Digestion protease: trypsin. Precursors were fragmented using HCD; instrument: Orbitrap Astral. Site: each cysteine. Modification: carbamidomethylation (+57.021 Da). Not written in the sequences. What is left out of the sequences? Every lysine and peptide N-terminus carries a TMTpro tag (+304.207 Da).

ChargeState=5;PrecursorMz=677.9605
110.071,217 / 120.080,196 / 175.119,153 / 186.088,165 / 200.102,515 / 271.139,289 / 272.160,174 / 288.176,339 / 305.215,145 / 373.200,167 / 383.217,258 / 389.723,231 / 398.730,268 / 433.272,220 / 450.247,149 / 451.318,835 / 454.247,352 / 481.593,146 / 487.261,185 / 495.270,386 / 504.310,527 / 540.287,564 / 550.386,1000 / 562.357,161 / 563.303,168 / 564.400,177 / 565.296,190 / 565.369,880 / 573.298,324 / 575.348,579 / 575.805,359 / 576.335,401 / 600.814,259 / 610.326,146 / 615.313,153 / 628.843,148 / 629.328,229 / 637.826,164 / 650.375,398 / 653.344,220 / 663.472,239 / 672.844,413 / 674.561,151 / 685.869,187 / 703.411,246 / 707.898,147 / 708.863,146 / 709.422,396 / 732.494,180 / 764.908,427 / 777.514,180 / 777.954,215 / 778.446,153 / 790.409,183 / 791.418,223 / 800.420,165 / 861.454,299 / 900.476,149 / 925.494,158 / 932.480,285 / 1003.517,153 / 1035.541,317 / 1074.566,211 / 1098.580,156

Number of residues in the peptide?
The peptide has 33 residues.

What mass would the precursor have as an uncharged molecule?
3384.766 Da, found by subtracting 1.00728 from the m/z and multiplying the difference by 5.

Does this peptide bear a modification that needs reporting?
None.

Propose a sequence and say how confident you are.
GAAAQGQTQTVAAQAQALAAQAAAAAHAAQAHR [99%]

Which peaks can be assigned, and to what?
immonium H = 110.071 | y1 = 175.119 | AAQ internal = 271.139 | TVA internal = 272.160 | cleaved tag = 305.215 | y3 = 383.217 | b2 = 433.272 | b3 = 504.310 | y12^2 = 573.298 | b4 = 575.348 | y6 = 653.344 | y14^2 = 672.844 | precursor-17^5 = 674.561 | b5 = 703.411 | y16^2 = 764.908 | y7 = 790.409 | y17^2 = 800.420 | y8 = 861.454 | y9 = 932.480 | y10 = 1003.517 | y11 = 1074.566

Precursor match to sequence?
The theoretical value, m/z 677.9610, yields a relative error of -0.7 ppm.